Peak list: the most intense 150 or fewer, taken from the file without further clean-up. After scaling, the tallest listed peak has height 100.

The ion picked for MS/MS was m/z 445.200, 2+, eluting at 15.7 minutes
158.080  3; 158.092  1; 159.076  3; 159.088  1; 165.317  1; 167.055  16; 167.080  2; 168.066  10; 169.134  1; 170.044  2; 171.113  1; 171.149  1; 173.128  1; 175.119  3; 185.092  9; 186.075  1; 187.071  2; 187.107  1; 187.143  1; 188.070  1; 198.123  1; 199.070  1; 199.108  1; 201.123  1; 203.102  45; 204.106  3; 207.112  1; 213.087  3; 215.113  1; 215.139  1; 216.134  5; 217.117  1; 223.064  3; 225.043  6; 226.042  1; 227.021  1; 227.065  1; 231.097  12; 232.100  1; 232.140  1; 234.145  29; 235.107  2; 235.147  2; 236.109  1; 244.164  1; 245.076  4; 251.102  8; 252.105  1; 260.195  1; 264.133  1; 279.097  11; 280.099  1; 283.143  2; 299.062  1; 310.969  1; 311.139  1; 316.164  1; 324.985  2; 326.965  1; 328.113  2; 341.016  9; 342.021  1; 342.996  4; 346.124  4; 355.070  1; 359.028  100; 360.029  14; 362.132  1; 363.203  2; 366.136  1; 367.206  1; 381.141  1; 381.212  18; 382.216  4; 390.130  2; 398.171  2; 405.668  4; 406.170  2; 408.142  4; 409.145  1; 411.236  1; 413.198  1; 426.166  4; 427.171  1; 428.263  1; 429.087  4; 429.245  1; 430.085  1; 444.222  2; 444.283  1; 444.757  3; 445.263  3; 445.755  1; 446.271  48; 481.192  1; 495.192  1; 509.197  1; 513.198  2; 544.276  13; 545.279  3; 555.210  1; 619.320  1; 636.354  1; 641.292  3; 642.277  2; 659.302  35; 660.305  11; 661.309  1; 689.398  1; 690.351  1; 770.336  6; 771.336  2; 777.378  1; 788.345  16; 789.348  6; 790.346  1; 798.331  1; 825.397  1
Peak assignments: 203.102 = a2, 204.106 = a2 isotope, 207.112 = int FS-28, 213.087 = b2-18, 216.134 = y2-18, 217.117 = y2-17, 227.065 = int ED-18, 231.097 = b2, 232.100 = b2 isotope, 234.145 = y2, 235.107 = int FS, 235.147 = y2 isotope, 236.109 = int FS isotope, 245.076 = int ED, 251.102 = int DY-28, 252.105 = int DY-28 isotope, 279.097 = int DY, 280.099 = int DY isotope, 283.143 = int YF-28, 311.139 = int YF, 328.113 = b3-18, 346.124 = b3, 363.203 = y3-18, 381.212 = y3, 382.216 = y3 isotope, 390.130 = int EDY-18, 398.171 = int YFS, 408.142 = int EDY, 409.145 = int EDY isotope, 426.166 = int DYF, 427.171 = int DYF isotope, 513.198 = int DYFS, 544.276 = y4, 545.279 = y4 isotope, 555.210 = int EDYF, 641.292 = y5-18, 642.277 = y5-17, 659.302 = y5, 660.305 = y5 isotope, 661.309 = y5 2nd isotope, 770.336 = y6-18, 771.336 = y6-18 isotope, 788.345 = y6, 789.348 = y6 isotope, 790.346 = y6 2nd isotope
Shortlist: {"TEDYFSK": "99%"}
Elemental formula: C40H56N8O15; Calculated monoisotopic mass: 888.3865 Da; Matched intensity: 49%; Bond coverage: 5 of 6; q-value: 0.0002; Neutral mass: 888.385 Da

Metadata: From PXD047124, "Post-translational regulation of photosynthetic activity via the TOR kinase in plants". Source organism: Nicotiana benthamiana. The sample was digested using trypsin. Fragmentation by HCD; spectra measured on Q Exactive.